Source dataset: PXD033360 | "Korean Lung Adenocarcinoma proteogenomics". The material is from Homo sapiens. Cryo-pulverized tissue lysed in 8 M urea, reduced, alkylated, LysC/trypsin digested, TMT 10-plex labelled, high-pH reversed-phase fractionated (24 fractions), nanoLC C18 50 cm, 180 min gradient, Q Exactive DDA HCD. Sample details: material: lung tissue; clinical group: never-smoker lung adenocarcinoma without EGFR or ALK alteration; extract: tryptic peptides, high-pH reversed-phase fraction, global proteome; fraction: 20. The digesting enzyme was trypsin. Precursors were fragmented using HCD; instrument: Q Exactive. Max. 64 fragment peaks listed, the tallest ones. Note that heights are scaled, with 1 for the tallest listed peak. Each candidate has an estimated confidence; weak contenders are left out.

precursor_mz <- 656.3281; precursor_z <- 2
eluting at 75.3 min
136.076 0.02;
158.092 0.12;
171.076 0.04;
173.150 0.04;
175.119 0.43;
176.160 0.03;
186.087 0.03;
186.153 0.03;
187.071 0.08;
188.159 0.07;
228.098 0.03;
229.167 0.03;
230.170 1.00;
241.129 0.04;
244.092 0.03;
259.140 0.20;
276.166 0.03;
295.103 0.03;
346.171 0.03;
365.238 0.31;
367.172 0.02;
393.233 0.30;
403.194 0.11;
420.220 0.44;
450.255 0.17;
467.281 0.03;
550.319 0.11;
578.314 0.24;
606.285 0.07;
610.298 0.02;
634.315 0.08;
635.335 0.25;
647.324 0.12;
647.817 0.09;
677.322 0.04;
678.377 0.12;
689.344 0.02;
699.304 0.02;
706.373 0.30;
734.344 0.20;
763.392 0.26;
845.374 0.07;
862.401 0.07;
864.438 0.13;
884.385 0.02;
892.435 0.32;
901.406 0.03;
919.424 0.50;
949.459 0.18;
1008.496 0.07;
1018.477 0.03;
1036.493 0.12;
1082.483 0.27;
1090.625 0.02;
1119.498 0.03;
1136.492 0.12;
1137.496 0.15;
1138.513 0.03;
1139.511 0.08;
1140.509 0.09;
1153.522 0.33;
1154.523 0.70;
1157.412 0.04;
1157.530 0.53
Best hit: [TMT6plex]-YGQGAGEGSTR
Confidence in the match: 0.99
Lower-ranked matches: none found
Formula: C51[13C]4H87N16[15N]O20
Monoisotopic mass: 1310.6418 Da
Share of listed intensity explained: 69%
Bond coverage: 10 of 10
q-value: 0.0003
Protein: 182 kDa tankyrase-1-binding protein (TNKS1BP1, Q9C0C2)
Residues: 778-788
Neutral mass: 1310.642 Da
Assignments: 136.08 imm Y, 158.09 y1-NH3, 175.12 y1, 186.09 internal GQ, 187.07 internal GE, 230.17 cleaved tag, 244.09 internal GEG, 259.14 y2-NH3, 276.17 y2, 346.17 y3-NH3, 365.24 a1, 393.23 b1, 403.19 y4-NH3, 420.22 y4, 450.26 b2, 550.32 a3, 578.31 b3, 606.29 y6, 635.34 b4, 647.32 p-H2O²⁺, 647.82 p-NH3²⁺, 677.32 y7, 678.38 a5, 689.34 b5-NH3, 706.37 b5, 734.34 y8, 763.39 b6, 845.37 y9-NH3, 862.40 y9, 864.44 a7, 892.44 b7, 901.41 y10-H2O, 919.42 y10, 949.46 b8, 1008.50 a9, 1018.48 b9-H2O, 1036.49 b9